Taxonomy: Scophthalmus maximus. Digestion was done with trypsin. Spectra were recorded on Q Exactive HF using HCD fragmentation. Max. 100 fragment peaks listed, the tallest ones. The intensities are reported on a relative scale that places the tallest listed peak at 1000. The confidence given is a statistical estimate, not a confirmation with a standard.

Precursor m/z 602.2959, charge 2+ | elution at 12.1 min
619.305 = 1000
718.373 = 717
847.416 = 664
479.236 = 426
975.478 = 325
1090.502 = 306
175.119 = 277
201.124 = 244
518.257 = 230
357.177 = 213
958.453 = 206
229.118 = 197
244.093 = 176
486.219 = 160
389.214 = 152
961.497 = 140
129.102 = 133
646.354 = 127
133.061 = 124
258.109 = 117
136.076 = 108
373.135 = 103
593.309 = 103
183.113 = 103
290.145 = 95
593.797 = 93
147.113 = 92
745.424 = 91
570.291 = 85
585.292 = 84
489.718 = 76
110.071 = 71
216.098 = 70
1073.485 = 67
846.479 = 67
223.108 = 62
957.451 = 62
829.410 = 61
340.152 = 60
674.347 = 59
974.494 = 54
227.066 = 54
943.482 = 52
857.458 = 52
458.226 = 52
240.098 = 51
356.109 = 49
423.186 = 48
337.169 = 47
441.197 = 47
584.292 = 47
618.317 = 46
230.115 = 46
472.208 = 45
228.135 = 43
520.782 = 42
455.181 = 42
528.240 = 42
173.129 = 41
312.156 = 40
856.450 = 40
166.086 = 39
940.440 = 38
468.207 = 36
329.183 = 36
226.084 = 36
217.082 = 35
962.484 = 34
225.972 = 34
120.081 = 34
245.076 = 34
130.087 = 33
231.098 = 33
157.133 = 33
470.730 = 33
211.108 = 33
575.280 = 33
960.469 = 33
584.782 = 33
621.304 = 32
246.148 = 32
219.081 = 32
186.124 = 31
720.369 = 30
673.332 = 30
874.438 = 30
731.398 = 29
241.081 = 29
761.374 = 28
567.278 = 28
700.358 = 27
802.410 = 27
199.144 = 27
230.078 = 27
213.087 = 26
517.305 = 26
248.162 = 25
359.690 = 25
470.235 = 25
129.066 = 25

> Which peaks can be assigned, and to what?
y1 = 175.119, a2 = 201.124, b2-H2O = 211.108, int(TE-H2O) = 213.087, int(DQ-CO) = 216.098, b2 = 229.118, int(QE-CO) = 230.115, int(TE) = 231.098, int(QE-H2O) = 240.098, int(DQ) = 244.093, int(QE) = 258.109, y2 = 290.145, a3 = 329.183, b3-NH3 = 340.152, b3 = 357.177, y6++ = 359.690, int(DQE) = 373.135, y3 = 389.214, a4 = 458.226, b4-H2O = 468.207, y8-H2O++ = 479.236, b4 = 486.219, y4 = 518.257, b5-H2O = 567.278, b5 = 585.292, y5 = 619.305, y6-H2O = 700.358, y6 = 718.373, y7-H2O = 829.410, y7 = 847.416, y8-NH3 = 958.453, y8 = 975.478, y9 = 1090.502

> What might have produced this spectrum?
LDQEVTEVDR
P(correct): 99%
Competing matches: none

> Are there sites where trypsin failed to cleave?
Zero missed sites.

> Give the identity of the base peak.
The peak at m/z 619.305 is the ion y5, which here means the last 5 residues (TEVDR), charge 1+.

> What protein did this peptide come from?
Tumor susceptibility 101 protein (F2P81_007221, A0A2U9BZ30), residues 277 to 286; number of other genes with the same peptide: 1.